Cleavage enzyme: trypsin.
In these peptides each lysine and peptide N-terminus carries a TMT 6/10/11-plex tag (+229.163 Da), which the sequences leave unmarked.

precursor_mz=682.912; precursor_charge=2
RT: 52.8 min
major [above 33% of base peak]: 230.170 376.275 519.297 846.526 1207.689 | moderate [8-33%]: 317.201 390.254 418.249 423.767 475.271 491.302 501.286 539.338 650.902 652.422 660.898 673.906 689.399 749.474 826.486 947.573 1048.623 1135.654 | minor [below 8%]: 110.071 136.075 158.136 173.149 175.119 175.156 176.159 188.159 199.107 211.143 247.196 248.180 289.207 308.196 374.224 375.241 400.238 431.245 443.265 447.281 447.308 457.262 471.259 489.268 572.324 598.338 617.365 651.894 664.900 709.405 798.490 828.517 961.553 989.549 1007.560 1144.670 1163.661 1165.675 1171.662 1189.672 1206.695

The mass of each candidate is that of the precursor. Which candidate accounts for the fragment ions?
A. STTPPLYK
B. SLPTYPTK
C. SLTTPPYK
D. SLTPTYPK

Best fit: A
How many b and y ions match? 14 for A, 4 for B, 6 for C and 4 for D.

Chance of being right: 99%
Annotated peaks: 376.275 y1 | 539.338 y2 | 652.422 y3 | 749.474 y4 | 375.241 y4++ | 846.526 y5 | 423.767 y5++ | 947.573 y6 | 1048.623 y7 | 317.201 b1 | 418.249 b2 | 519.297 b3 | 826.486 b6 | 989.549 b7 | 400.238 b2-H2O | 501.286 b3-H2O | 598.338 b4-H2O | 289.207 a1 | 390.254 a2 | 491.302 a3 | 798.490 a6 | 961.553 a7 | 673.906 p-H2O++ | 199.107 TP internal | 211.143 PL internal | 308.196 PPL internal | 471.259 PPLY internal | 136.075 immonium Y | 230.170 tag ion